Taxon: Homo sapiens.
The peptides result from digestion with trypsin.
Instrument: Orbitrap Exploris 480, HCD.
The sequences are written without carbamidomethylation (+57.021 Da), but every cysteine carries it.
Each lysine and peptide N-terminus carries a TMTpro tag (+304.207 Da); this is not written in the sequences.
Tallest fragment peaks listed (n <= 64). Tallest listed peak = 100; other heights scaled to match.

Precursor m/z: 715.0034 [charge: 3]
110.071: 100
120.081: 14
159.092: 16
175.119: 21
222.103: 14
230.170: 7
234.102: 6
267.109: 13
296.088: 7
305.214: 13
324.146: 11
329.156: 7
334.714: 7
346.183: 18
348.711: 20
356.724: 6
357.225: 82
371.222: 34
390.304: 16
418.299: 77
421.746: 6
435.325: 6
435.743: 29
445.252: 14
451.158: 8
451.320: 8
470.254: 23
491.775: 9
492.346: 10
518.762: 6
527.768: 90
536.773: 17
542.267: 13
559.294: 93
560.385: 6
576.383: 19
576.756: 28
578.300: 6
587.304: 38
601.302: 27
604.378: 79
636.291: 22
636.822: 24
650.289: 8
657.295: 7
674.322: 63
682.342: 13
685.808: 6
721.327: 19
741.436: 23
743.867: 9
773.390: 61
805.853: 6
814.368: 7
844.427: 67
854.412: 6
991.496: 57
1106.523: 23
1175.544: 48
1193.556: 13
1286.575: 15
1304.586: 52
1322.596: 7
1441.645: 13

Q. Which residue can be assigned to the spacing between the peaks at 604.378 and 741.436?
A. The residue matching the gap of 137.058 is histidine (H), residue mass 137.059.

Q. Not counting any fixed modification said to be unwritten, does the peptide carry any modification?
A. Yes. To report: phosphorylation on S5.

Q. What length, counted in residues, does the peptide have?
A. Residue count: 15.

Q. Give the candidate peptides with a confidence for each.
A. LWHES(ph)DFAVDNVGNR
Confidence: 0.99

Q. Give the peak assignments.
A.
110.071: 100 imm. H
120.081: 14 imm. F
159.092: 16 imm. W
175.119: 21 y1
222.103: 14 ?
230.170: 7 ?
234.102: 6 ?
267.109: 13 int(HE)
296.088: 7 ?
305.214: 13 whole tag
324.146: 11 int(WH)
329.156: 7 y3-NH3
334.714: 7 ?
346.183: 18 y3
348.711: 20 ?
356.724: 6 ?
357.225: 82 ?
371.222: 34 b3²⁺
390.304: 16 a1
418.299: 77 b1
421.746: 6 ?
435.325: 6 ?
435.743: 29 b4²⁺
445.252: 14 y4
451.158: 8 ?
451.320: 8 ?
470.254: 23 b5-H3PO4²⁺
491.775: 9 ?
492.346: 10 ?
518.762: 6 ?
527.768: 90 b6-H3PO4²⁺
536.773: 17 ?
542.267: 13 y5-NH3
559.294: 93 y5
560.385: 6 ?
576.383: 19 a2
576.756: 28 b6²⁺
578.300: 6 ?
587.304: 38 ?
601.302: 27 b7-H3PO4²⁺
604.378: 79 b2
636.291: 22 ?
636.822: 24 b8-H3PO4²⁺
650.289: 8 b7²⁺
657.295: 7 y6-NH3
674.322: 63 y6
682.342: 13 parent-H3PO4³⁺
685.808: 6 b8²⁺
721.327: 19 y13-H3PO4²⁺
741.436: 23 b3
743.867: 9 b10-H3PO4²⁺
773.390: 61 y7
805.853: 6 ?
814.368: 7 y14-H3PO4²⁺
844.427: 67 y8
854.412: 6 ?
991.496: 57 y9
1106.523: 23 y10
1175.544: 48 y11-H3PO4
1193.556: 13 ?
1286.575: 15 ?
1304.586: 52 y12-H3PO4
1322.596: 7 ?
1441.645: 13 y13-H3PO4

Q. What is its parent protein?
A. G patch domain-containing protein 2 (GPATCH2, Q9NW75), residues 142 to 156.

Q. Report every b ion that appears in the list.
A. b1, b2, b3, b4, b6, b7 and b8.

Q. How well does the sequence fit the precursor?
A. The computed m/z is 715.0025; the error is therefore +1.3 ppm.

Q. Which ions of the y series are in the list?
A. y1, y3, y4, y5, y6, y7, y8, y9 and y10.